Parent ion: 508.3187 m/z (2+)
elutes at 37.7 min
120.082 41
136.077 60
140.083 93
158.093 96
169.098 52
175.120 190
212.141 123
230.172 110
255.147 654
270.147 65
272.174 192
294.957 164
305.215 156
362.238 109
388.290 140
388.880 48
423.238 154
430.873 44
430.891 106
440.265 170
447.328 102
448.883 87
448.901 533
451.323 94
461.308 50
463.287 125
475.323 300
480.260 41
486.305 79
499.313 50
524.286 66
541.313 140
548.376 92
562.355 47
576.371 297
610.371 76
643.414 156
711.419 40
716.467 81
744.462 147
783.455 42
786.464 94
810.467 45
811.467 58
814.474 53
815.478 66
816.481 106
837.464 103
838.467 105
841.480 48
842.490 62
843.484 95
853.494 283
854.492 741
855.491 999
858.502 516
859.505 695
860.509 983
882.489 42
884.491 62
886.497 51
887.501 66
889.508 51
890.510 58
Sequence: [TMTpro]-TGIPAPR
Match confidence: 0.55
Other candidates: [TMTpro]-GIPATPR (confidence 0.35)
Precursor neutral mass: 1014.623 Da
Fragment ions under the best match: [(158.093, "y1-NH3"), (175.120, "y1"), (255.147, "y2-NH3"), (272.174, "y2"), (305.215, "tag ion"), (423.238, "y4-NH3"), (440.265, "y4"), (463.287, "b2"), (499.313, "parent-H2O²⁺"), (548.376, "a3"), (576.371, "b3"), (610.371, "y6"), (716.467, "a5"), (744.462, "b5")]

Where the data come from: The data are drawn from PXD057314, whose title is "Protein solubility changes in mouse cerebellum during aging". The biological source of the sample is Mus musculus. The sample: run type: fraction series; material: cerebellum; fraction: 64. The enzyme used for digestion was trypsin. The fragmentation method was HCD, and the measurements were made on Orbitrap Exploris 480.